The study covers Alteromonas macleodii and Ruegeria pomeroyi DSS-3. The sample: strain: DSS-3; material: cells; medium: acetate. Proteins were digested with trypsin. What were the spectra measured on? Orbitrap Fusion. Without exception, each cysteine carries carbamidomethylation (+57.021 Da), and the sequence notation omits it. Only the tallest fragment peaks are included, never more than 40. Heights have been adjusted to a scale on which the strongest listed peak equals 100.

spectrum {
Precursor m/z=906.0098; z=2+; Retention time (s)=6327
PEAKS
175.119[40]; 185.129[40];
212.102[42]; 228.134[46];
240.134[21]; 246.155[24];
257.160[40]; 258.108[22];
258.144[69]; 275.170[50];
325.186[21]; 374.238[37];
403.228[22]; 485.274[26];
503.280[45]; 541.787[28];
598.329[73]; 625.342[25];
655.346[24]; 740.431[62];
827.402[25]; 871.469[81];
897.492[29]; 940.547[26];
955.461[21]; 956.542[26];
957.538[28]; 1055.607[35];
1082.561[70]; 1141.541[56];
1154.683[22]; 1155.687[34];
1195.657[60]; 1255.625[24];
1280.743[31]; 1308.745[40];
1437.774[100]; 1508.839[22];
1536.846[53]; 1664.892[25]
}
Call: IREVLEMPNLIEVQK
Estimated confidence: near certain
Mods: none
Calculated monoisotopic mass: 1810.0023 Da
Mass error: +1.5 ppm
Backbone bonds with an ion: 8 of 14
From protein: DNA-directed RNA polymerase subunit beta (rpoB, Q5LMQ5)
Location: 18-32
Species: Ruegeria pomeroyi
Residues the ladder does not order: I1-E6, P8-N9
Peak assignments: 212.102 int PN | 228.134 int NL | 257.160 y2-H2O | 258.144 y2-NH3 | 275.170 y2 | 325.186 int PNL | 374.238 y3 | 485.274 y4-H2O | 503.280 y4 | 541.787 b9 2+ | 598.329 b10 2+ | 740.431 b6 | 871.469 b7 | 897.492 precursor-NH3 2+ | 940.547 y8 | 1082.561 b9 | 1195.657 b10 | 1280.743 a11 | 1308.745 b11 | 1437.774 b12 | 1536.846 b13 | 1664.892 b14